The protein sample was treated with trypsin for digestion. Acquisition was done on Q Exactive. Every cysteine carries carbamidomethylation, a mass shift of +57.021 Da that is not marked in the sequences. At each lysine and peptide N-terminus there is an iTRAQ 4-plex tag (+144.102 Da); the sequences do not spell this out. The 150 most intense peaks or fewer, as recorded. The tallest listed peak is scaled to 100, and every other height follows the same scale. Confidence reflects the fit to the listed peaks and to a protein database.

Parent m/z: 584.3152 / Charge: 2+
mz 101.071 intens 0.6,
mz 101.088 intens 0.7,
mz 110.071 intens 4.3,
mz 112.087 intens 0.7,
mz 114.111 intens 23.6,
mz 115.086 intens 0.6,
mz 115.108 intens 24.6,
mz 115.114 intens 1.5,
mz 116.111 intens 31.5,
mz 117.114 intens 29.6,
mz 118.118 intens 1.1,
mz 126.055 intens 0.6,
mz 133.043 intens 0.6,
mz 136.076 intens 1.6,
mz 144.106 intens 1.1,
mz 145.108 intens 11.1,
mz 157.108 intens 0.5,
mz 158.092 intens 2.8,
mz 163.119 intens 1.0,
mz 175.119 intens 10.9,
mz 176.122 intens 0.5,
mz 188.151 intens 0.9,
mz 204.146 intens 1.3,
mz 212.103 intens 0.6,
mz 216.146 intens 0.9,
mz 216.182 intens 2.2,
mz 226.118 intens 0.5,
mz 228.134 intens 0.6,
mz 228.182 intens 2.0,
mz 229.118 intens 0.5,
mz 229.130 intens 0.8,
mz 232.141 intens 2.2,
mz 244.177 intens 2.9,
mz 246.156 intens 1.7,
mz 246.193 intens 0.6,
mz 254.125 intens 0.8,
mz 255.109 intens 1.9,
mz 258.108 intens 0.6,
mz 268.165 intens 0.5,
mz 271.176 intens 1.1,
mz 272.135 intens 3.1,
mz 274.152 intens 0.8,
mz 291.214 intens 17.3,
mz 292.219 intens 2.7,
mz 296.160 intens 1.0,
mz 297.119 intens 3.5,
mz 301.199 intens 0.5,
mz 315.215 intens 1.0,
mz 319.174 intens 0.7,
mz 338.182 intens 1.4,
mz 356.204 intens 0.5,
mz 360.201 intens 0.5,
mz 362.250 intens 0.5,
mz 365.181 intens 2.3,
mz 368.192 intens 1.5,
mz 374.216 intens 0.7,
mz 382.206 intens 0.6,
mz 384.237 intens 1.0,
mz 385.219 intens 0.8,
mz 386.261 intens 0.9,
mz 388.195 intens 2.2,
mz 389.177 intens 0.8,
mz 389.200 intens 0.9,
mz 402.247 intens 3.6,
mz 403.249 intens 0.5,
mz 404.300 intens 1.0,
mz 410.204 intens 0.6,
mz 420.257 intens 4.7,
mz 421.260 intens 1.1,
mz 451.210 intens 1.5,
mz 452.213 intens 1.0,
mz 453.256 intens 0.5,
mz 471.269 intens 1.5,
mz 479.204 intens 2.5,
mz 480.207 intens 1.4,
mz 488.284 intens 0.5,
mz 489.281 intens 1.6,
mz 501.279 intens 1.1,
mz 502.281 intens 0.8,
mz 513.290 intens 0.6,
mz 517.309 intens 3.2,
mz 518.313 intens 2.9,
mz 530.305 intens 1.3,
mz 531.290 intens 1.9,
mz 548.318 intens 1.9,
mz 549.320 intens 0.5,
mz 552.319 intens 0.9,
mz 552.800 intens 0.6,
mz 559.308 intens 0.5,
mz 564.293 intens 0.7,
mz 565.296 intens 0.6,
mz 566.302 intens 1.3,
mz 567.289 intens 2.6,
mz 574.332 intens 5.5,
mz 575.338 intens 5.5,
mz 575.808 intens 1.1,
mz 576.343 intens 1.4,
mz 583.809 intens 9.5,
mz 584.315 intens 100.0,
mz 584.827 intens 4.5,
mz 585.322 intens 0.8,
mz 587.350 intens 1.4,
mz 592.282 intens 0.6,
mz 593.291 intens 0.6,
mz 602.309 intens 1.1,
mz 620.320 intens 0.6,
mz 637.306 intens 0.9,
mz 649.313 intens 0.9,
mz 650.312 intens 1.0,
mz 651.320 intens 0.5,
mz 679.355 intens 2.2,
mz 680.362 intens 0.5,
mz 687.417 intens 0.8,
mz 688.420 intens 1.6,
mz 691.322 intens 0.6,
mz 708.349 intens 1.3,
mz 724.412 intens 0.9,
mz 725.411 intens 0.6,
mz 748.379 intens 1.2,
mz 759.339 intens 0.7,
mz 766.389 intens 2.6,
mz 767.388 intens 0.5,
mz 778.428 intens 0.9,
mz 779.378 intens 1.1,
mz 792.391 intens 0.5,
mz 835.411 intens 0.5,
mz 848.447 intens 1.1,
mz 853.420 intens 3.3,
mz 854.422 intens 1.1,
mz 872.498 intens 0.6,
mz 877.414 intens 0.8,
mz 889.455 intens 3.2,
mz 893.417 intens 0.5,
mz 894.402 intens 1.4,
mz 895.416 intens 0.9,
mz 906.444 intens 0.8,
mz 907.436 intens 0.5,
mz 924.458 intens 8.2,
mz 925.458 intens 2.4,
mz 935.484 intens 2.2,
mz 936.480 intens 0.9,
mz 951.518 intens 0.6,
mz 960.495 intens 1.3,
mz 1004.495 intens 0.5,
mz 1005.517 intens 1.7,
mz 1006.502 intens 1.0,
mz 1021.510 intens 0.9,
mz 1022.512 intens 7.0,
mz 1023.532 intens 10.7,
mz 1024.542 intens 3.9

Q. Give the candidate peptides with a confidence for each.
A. VASSMQEK
Estimated confidence: 99%

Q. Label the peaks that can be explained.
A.
291.214	y1
420.257	y2
548.318	y3
679.355	y4
766.389	y5
853.420	y6
924.458	y7
244.177	b1
315.215	b2
402.247	b3
489.281	b4
620.320	b5
748.379	b6
877.414	b7
530.305	y3-H2O
531.290	y3-NH3
835.411	y6-H2O
906.444	y7-H2O
907.436	y7-NH3
384.237	b3-H2O
471.269	b4-H2O
602.309	b5-H2O
216.182	a1
575.808	parent-NH3^2
584.315	parent^2
101.071	imm Q
145.108	whole tag
114.111	tag reporter
115.108	tag reporter
115.114	tag reporter
116.111	tag reporter
117.114	tag reporter
118.118	tag reporter iso1
292.219	y1 iso1
403.249	b3 iso1
421.260	y2 iso1
549.320	y3 iso1
680.362	y4 iso1
767.388	y5 iso1
854.422	y6 iso1
925.458	y7 iso1

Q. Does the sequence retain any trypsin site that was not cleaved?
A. The peptide contains none.

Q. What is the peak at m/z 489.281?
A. That peak, m/z 489.281, is b4: the first 4 residues (VASS), charge 1+.

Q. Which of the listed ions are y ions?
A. y1, y2, y3, y4, y5, y6 and y7.